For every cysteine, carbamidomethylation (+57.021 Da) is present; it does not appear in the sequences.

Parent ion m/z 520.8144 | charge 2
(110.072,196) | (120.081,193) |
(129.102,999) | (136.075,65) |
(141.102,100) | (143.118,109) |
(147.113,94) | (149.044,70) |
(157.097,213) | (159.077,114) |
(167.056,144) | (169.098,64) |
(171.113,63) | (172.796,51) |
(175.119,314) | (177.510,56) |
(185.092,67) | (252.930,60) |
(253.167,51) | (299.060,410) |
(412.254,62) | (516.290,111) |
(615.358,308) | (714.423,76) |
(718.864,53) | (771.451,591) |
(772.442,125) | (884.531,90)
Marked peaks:
y1 +R: 175.119
y4 +NNI: 516.290
y5 +V: 615.358
y6 +V: 714.423
y7 +G: 771.451
y8 +I: 884.531
b2 +GV: 157.097
a2: 129.102
internal IG-CO: 143.118
internal IG: 171.113
Leading candidate: GVIGVVNNIR [99%]
Modifications: none | Formula: C45H81N15O13 | Theoretical neutral mass: 1039.6138 Da | Precursor error: +0.4 ppm | Matched intensity: 59% | Precursor neutral mass: 1039.614 Da | Stretches of unproven order: G1-V2, N7-I9

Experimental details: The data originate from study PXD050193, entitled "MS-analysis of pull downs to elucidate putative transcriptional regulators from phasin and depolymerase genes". This sample is of Cupriavidus necator H16 origin. Promoter pull-down assays with crude protein extracts of a Ralstonia eutropha (Cupriavidus necator) H16-derived PHA copolymer-producing strain were used to find putative transcriptional regulators of the phasin gene phaP1 and the depolymerase genes phaZ3 and phaZ5. Extracts came from the growth phase (24 h, basal PHA) and the PHA-accumulation phase (72 h) on canola oil. The sample: strain: Re2058/pCB113 (derived from H16); material: promoter pull-down eluate from crude protein extract; medium: mineral salts medium with canola oil and urea; treatment: promoter DNA pull-down. Digestion: trypsin. Source instrument: Q Exactive HF. Processing: isotope clusters collapsed and converted to charge 1; other peaks left as measured.